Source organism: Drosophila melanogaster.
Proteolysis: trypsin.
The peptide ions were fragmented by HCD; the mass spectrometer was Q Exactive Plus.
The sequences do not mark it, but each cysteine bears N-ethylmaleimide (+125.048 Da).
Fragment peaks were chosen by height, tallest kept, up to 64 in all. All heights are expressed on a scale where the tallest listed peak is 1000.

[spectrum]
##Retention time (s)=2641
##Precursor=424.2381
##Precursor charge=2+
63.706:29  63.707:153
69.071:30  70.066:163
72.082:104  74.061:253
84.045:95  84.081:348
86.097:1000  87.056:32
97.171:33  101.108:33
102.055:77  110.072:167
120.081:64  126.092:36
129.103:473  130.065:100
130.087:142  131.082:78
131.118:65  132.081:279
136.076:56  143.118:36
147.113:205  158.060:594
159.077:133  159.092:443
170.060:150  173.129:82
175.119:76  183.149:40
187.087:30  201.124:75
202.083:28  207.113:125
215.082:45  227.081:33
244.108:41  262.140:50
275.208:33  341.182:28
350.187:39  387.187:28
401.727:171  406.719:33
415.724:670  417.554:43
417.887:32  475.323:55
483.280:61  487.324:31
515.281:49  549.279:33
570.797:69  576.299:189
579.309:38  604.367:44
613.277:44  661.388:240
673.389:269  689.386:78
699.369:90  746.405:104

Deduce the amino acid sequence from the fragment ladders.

A neutral mass of 846.462 Da follows from the precursor at m/z 424.2381 with charge 2+.

Series: y; read from: C-terminus; start: water plus a proton (19.018):
y1 147.113: +128.095 = K
y2 275.208: +128.095 = K
y4 475.323: +200.115 = a mass that would fit L/I + S, or T + V
y5 604.367: +129.044 = E
y6 661.388: +57.021 = G
From: last y ion; to: whole peptide (MH+); difference: 186.08 = W

Result: WGE{200.115}KK, incomplete where a mass is shown.

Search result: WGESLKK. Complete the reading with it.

Gap 200.115 -> SL (200.116)
Total: 846.460 Da calculated, 846.462 Da from the precursor.

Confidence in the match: very high, 99%
Interpreted peaks:
| m/z | ion |
|---|---|
| 147.113 | y1 |
| 275.208 | y2 |
| 475.323 | y4 |
| 604.367 | y5 |
| 661.388 | y6 |
| 244.108 | b2 |
| 129.103 | y1-H2O |
| 130.087 | y1-NH3 |
| 415.724 | precursor-NH3++ |
| 387.187 | int GESL |
| 84.045 | imm E-H2O |
| 84.081 | imm K-NH3 |
| 86.097 | imm L/I |
| 101.108 | imm K |
| 102.055 | imm E |
| 159.092 | imm W |